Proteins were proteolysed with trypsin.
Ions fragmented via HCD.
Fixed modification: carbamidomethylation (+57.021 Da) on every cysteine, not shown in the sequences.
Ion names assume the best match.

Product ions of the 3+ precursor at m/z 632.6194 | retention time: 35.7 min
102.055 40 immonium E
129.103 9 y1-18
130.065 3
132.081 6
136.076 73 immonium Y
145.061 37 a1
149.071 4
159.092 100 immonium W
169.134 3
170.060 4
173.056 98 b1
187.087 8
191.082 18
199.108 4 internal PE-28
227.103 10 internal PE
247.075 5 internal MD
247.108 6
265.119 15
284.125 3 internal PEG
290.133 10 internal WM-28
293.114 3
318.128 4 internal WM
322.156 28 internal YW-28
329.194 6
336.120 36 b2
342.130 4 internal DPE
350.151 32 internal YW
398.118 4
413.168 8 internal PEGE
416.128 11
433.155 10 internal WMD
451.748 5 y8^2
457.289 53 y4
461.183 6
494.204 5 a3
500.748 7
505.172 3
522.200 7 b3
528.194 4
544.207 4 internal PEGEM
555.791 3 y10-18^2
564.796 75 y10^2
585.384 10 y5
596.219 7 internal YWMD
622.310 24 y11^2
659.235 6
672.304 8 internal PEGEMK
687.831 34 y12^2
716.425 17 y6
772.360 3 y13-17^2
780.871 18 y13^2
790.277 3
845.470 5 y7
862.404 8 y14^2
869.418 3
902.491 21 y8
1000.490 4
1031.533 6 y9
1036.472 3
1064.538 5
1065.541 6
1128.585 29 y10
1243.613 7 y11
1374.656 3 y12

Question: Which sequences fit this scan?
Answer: [Carbamyl]-EYWMDPEGEMKPGRK (high, 99%)

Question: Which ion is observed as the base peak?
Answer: The signal at m/z 159.092 is annotated immonium W: the immonium ion of tryptophan.

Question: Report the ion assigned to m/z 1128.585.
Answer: The signal at m/z 1128.585 is annotated y10: the last 10 residues (PEGEMKPGRK), charge 1+.

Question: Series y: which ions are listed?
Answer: y4, y5, y6, y7, y8, y9, y10, y11, y12, y13 and y14.

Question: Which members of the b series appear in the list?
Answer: b1, b2 and b3.